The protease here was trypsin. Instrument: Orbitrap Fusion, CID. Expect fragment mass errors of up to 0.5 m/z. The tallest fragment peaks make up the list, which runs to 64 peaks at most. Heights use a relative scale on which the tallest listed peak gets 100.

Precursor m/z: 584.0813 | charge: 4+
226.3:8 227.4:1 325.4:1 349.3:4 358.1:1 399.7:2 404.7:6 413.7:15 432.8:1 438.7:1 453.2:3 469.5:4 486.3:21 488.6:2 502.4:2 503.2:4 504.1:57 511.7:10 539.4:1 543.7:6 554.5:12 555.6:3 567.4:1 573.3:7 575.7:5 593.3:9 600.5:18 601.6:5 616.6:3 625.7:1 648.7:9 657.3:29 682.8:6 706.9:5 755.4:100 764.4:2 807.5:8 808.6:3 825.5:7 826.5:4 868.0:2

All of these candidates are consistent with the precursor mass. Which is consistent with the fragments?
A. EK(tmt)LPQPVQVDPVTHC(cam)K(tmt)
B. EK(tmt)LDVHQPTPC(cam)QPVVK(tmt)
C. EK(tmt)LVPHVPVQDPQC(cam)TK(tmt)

(A)
Per candidate, the matched b and y ions number 15 for A, 4 for B and 3 for C.

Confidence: 99%
Ions assigned: b4++ (349.3) | b5++ (413.7) | y11+++ (504.1) | b7++ (511.7) | y8++ (593.3) | b3 (600.5) | b3 13C (601.6) | y9-NH3++ (648.7) | y9++ (657.3) | y11++ (755.4) | b5-H2O (807.5) | b5-H2O 13C (808.6) | b5 (825.5) | b5 13C (826.5)